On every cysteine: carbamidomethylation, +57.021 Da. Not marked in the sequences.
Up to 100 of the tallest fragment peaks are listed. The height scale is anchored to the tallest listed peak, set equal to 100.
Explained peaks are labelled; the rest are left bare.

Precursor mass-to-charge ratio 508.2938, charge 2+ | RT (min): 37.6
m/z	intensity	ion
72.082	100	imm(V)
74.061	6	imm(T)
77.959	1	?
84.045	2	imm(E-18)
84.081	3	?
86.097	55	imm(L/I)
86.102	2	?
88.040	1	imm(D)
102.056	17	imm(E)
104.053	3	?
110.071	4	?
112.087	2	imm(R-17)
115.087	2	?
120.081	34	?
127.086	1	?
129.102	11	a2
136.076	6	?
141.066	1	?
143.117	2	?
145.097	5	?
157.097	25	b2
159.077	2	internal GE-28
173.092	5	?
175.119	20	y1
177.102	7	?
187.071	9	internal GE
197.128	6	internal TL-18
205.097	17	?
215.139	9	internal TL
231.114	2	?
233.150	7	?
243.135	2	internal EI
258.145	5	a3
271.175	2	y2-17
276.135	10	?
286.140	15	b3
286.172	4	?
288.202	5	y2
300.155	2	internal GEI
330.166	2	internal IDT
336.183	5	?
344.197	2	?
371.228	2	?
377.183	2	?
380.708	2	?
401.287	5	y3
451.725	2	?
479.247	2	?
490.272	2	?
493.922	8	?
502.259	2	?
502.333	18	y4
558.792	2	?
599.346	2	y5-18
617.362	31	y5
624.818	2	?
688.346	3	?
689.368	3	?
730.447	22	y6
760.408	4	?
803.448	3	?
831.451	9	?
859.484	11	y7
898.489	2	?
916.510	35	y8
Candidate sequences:
- VGEIDTLIR	99%
Mods: none; Molecular formula: C44H78N12O15; Theoretical neutral mass: 1014.5710 Da; Error: +2.1 ppm; Cleavages seen: 8 of 8; Source protein: Methyl-accepting chemotaxis protein (CCNA_01727, A0A0H3C7A0); Residues: 384-392; Order not shown by the fragments: none

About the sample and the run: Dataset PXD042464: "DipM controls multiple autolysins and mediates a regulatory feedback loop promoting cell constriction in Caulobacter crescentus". Sample from Caulobacter vibrioides. The study maps protein interaction partners of the cell-division regulator DipM and its autolysin targets in Caulobacter crescentus by crosslinking co-immunoprecipitation and mass spectrometry. These runs belong to the SdpA-FLAG bait experiment, in which the FLAG-tagged lytic transglycosylase SdpA is compared with an untagged SdpA control strain. Formaldehyde-crosslinked cells grown in M2G with xylose were lysed (French press, Triton X-100), anti-FLAG magnetic bead pull-down, on-bead trypsin digestion, C18 cleanup, LC-MS/MS on Q Exactive Plus. enzyme=trypsin. Tandem mass spectra were obtained on Q Exactive Plus by means of HCD fragmentation.